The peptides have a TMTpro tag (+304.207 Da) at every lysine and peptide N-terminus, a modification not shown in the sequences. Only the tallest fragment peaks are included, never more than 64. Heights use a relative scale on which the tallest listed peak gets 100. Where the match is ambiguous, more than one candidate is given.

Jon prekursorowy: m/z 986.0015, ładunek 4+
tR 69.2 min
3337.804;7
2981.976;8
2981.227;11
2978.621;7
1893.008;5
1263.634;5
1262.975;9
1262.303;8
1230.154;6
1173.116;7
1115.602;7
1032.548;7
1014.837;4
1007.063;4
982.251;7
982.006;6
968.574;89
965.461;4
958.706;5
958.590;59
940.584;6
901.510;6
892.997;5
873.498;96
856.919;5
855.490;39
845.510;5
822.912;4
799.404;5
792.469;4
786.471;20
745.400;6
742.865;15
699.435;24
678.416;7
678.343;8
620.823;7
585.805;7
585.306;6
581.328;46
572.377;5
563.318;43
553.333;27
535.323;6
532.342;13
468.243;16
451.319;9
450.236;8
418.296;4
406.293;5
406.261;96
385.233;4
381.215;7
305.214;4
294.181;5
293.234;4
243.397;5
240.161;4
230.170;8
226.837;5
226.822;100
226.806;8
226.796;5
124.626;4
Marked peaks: y1 +K 451.319, y10^2+ 892.997, y12^2+ +LD 1007.063, b1 +I 418.296, b2 +N 532.342, b6 901.510, b7 +M 1032.548, b8^2+ +H 585.306, b9^2+ +A 620.823, b10^2+ +D 678.343, b11^2+ +E 742.865, b12^2+ +I 799.404, b13^2+ +D 856.919, tag ion 305.214, b8^2+ 13C 585.805
ID: INPGTNMHADEIDTDLDSDLDNEKEVK, probability 90%
Mods: only the fixed ones | Molecular formula: C148[13C]21H273N37[15N]6O61S | Backbone bonds with an ion: 13 of 26 | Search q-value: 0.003 | Protein match: Uncharacterized protein (Bd1235, Q6MNL3) | Residues: 2-28 | Taxon: Bdellovibrio bacteriovorus | Measured neutral mass: 3939.977 Da | Residues whose order the peaks leave open: P3-N6, T14-D15, L16-D17, S18-V26

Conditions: Sample species: Bdellovibrio bacteriovorus HD100. The proteins had been digested by trypsin. Spectra were acquired on Orbitrap Fusion Lumos.